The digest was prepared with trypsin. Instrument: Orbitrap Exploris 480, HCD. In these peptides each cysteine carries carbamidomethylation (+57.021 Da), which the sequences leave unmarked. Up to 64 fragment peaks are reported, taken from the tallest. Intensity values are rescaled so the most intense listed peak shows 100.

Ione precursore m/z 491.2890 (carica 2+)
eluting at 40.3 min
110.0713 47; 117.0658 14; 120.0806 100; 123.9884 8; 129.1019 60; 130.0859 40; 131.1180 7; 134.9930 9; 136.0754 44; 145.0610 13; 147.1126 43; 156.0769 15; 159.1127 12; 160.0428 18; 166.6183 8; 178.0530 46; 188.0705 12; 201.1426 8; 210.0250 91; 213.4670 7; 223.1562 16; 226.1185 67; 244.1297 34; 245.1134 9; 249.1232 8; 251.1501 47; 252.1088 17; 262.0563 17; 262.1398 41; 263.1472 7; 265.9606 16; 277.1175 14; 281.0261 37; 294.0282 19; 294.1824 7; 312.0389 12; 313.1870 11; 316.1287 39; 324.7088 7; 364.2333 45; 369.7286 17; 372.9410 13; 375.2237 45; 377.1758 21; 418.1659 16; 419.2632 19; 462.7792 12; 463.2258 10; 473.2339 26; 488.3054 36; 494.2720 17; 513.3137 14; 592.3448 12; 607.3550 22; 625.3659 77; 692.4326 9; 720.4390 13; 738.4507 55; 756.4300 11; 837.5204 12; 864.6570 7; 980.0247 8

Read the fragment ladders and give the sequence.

Precursor m/z = 491.2890, charge = 2+, neutral mass = 980.563 Da.

For the y series, read from the C-terminus and start from water plus a proton (19.018):
y1 147.1126: +128.0948 = K
y2 262.1398: +115.0272 = D
y3 375.2237: +113.0839 = L/I
y4 488.3054: +113.0817 = L/I
y5 625.3659: +137.0605 = H
y6 738.4507: +113.0848 = L/I
y7 837.5204: +99.0697 = V
MH+ - last y ion: 144.05 = maybe G + S; order not shown

b series (read from the N-terminus; start 1.007, a proton):
b2 145.0610: +144.0537 = maybe G + S; order not shown
b3 244.1297: +99.0687 = V
b5 494.2720: +250.1423 = maybe H + L/I; order not shown
b6 607.3550: +113.0830 = L/I
b7 720.4390: +113.0840 = L/I
Whole peptide (MH+, less water) minus the last b ion: 243.12 = maybe D + K, or R + S; order not shown

Combined: [144.0537]VLHLLDK. These steps give only the mass of each gap. Any L could be I.

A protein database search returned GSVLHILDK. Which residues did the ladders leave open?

The gap of 144.0537 is GS, calculated 144.053.
Its calculated mass is 980.565 Da, and the precursor gives 980.563.

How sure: very strong, 99%
Fragment ions: 625.3659 -> y5 | 226.1185 -> b3-H2O | 129.1019 -> y1-H2O | 738.4507 -> y6 | 251.1501 -> LH internal | 110.0713 -> Imm-H | 364.2333 -> LHI internal | 375.2237 -> y3 | 147.1126 -> y1 | 262.1398 -> y2 | 130.0859 -> y1-NH3 | 488.3054 -> y4 | 244.1297 -> b3 | 607.3550 -> b6 | 419.2632 -> y7++ | 369.7286 -> y6++ | 494.2720 -> b5 | 223.1562 -> LH-CO internal | 117.0658 -> a2 | 720.4390 -> b7 | 145.0610 -> b2 | 462.7792 -> y8++ | 837.5204 -> y7 | 313.1870 -> y5++ | 245.1134 -> y2-NH3